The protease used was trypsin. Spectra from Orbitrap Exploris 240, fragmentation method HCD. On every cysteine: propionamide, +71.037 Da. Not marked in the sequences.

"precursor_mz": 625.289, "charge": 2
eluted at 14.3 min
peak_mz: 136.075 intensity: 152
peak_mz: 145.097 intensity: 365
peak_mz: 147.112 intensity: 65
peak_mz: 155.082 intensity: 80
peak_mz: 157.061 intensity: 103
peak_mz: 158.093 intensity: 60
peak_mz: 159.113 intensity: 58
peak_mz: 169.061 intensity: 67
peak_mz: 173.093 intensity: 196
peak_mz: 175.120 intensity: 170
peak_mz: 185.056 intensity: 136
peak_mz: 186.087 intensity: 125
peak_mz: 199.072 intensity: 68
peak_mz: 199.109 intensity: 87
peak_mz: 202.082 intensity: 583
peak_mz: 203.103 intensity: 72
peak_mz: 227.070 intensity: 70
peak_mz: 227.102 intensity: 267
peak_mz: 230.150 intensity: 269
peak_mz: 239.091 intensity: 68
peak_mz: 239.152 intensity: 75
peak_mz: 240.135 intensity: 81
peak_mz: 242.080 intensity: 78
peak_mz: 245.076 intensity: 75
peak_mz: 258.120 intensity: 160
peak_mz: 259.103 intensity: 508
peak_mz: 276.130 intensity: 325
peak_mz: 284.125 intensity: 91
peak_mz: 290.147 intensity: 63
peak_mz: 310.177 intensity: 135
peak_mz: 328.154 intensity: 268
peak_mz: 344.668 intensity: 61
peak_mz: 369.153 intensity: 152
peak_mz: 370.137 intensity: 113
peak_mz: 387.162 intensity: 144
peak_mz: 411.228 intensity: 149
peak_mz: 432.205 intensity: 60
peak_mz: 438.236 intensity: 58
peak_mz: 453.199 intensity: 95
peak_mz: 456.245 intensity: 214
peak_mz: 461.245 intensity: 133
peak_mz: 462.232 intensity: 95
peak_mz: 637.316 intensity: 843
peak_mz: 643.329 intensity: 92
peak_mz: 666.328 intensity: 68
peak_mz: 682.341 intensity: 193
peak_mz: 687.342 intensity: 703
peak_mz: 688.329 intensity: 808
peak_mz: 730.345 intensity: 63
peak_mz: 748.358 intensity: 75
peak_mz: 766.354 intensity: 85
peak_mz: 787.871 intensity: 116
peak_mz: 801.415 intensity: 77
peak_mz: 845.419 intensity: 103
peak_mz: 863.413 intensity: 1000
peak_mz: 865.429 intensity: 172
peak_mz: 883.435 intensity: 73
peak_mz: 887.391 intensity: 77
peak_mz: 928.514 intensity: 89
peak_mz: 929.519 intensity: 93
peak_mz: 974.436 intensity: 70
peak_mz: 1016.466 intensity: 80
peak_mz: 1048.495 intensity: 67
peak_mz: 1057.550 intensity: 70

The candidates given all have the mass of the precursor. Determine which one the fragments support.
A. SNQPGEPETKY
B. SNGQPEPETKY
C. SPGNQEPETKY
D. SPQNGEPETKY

(B)
Totals of matched b and y ions: 6 for A, 10 for B, 4 for C and 4 for D.

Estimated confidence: near certain, 99%
Marked peaks: 310.177 is y2 | 411.228 is y3 | 637.316 is y5 | 766.354 is y6 | 863.413 is y7 | 432.205 is y7 2+ | 1048.495 is y9 | 202.082 is b2 | 259.103 is b3 | 387.162 is b4 | 748.358 is y6-H2O | 845.419 is y7-H2O | 974.436 is y8-NH3 | 185.056 is b2-NH3 | 242.080 is b3-NH3 | 369.153 is b4-H2O | 370.137 is b4-NH3 | 453.199 is int PEPE | 456.245 is int PETK | 682.341 is int PEPETK | 136.075 is Imm-Y